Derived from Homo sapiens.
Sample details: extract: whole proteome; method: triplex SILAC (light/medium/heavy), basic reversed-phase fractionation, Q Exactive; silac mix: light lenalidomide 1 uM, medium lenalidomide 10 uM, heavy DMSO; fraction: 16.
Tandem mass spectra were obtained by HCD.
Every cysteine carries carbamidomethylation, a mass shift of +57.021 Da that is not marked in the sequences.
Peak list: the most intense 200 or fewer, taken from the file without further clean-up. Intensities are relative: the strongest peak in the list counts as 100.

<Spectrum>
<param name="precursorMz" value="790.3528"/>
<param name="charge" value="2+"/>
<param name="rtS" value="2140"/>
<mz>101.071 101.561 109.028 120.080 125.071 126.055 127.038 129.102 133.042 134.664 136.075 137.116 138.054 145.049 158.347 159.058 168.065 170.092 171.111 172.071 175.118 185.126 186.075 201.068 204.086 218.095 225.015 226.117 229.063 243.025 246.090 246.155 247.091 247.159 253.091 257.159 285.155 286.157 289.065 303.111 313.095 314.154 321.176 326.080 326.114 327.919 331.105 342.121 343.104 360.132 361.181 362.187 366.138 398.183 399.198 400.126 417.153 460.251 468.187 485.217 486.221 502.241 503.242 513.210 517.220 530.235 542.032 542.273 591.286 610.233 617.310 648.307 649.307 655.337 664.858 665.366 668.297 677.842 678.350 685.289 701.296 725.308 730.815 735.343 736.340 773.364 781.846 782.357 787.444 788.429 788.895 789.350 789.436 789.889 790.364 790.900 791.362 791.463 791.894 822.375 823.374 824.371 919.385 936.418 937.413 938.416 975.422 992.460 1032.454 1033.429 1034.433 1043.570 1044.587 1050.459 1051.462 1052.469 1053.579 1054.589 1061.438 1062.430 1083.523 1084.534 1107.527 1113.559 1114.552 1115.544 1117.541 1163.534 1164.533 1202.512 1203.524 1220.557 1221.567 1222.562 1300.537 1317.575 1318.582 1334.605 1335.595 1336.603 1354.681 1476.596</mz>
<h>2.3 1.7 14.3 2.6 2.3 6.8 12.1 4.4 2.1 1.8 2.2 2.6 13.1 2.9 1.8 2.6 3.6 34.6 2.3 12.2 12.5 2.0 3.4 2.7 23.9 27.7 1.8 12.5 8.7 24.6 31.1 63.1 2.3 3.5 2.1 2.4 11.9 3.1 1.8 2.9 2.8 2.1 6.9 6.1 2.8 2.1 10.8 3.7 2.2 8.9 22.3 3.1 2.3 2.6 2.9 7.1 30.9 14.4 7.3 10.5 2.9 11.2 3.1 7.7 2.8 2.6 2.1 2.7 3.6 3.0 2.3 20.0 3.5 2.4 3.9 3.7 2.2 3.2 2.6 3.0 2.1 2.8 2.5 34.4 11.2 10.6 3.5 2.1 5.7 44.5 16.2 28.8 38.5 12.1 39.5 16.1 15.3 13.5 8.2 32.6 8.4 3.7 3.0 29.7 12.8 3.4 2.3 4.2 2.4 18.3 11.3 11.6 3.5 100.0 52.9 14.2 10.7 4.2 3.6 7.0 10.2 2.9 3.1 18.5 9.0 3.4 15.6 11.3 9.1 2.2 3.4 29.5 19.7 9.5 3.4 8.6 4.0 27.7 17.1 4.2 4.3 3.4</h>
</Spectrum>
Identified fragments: y1 +R (175.118), y2 +A (246.155), y3 +D (361.181), y4 +V (460.251), y5 +M (591.286), y6 +G (648.307), y7 +S (735.343), y8 +S (822.375), y9 +N (936.418), y10 +N (1050.459), y11 +I (1163.534), y12 +G (1220.557), y13 +N (1334.605), b2 +NM (246.090), b3 +N (360.132), b4 +G (417.153), b5 +I (530.235), y9-NH3 (919.385), y10-H2O (1032.454), y10-NH3 (1033.429), y10-NH3^2 (517.220), y12-NH3 (1203.524), y13-NH3 (1317.575), b2-NH3 (229.063), b3-H2O (342.121), b3-NH3 (343.104), b4-NH3 (400.126), b5-NH3 (513.210), a2 (218.095), a5 (502.241), int GI (171.111), int NG (172.071), int NGI (285.155), int MNG (303.111), int NGIN (399.198), b2 iso1 (247.091), y2 iso1 (247.159), int NGI iso1 (286.157), y3 iso1 (362.187), a5 iso1 (503.242), y6 iso1 (649.307), y7 iso1 (736.340), y8 iso1 (823.374), y8 iso2 (824.371), y10-NH3 iso1 (1034.433), y10 iso1 (1051.462), y10 iso2 (1052.469), y11 iso1 (1164.533), y12 iso1 (1221.567), y12 iso2 (1222.562), y13-NH3 iso1 (1318.582)
Suggested sequence: NMNGINNSSGMVDAR
Estimated probability: 99%
Molecular formula: C60H102N22O24S2
Calculated monoisotopic mass: 1578.6879 Da
Cleavages seen: 13 of 14
Protein match: Ubiquitin-conjugating enzyme E2 variant 2 (UBE2V2, Q15819)
Organism: Homo sapiens
Precursor neutral mass: 1578.691 Da
Order not fixed by the main ion series: N1-M2